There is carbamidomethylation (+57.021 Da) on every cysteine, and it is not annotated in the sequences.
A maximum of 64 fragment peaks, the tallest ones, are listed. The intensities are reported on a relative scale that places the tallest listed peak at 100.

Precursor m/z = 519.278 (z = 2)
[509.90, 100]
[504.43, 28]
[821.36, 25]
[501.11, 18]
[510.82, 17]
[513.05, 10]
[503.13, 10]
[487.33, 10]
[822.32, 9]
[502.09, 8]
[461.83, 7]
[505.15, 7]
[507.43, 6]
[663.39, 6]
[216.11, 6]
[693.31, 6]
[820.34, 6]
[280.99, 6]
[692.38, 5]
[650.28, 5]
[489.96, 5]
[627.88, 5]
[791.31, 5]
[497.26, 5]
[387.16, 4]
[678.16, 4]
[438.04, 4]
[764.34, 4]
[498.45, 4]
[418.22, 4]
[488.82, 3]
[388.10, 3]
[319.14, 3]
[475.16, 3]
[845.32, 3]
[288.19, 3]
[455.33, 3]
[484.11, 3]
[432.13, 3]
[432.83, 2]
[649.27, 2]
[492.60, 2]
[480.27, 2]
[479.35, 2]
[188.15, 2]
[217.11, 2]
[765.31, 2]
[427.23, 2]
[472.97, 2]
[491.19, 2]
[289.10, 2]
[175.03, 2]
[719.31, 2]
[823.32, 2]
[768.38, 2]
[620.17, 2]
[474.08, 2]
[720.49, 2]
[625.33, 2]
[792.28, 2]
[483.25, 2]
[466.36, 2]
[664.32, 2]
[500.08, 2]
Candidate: M(ox)VLM(ox)IVSGR
Estimated confidence: 0.98
Monoisotopic mass: 1036.5409 Da
Intensity explained: 29%
Backbone bonds with an ion: 4 of 8
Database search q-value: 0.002
Fragment matches: 319.14 -> y3, 418.22 -> y4, 791.31 -> y7, 507.43 -> b4, 509.90 -> parent-H2O++, 792.28 -> y7 isotope

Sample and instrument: The sample is from Escherichia coli. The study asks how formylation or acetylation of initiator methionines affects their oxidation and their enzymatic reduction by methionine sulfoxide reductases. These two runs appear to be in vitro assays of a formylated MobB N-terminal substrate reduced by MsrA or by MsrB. The peptides result from digestion with trypsin. Method used for fragmentation: CID. Fragment masses are of low resolution, good to about 0.5 m/z.